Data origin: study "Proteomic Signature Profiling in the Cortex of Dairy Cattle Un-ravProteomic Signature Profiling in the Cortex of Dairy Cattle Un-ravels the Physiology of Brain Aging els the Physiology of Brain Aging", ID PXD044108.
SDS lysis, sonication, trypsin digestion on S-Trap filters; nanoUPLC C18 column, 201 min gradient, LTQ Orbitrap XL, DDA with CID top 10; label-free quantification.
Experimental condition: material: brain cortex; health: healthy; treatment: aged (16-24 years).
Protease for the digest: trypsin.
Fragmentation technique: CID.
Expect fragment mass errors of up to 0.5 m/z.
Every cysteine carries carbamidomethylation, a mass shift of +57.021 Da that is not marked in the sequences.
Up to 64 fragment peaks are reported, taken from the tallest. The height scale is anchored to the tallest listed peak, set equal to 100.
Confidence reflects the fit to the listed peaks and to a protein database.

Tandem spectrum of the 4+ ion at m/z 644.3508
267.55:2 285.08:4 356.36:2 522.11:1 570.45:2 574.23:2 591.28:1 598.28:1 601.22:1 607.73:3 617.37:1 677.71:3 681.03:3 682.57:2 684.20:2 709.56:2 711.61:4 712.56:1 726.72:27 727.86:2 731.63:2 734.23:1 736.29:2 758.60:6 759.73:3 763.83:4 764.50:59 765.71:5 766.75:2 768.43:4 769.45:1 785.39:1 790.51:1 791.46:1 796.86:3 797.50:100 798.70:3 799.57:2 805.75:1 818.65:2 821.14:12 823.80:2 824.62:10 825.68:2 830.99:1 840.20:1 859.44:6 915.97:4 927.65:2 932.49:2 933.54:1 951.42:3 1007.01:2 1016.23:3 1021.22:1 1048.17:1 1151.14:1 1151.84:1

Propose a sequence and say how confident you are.
NAVLFEAISLVTHHDSEPNLLVR
Conf.: 99%
Alternatives: none in contention

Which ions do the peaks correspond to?
711.61 -> y6; 951.42 -> y17++; 726.72 -> y19+++; 764.50 -> y20+++; 797.50 -> y21+++; 821.14 -> y22+++; 285.08 -> b3; 824.62 -> b15++; 932.49 -> b17++; 712.56 -> y6 isotope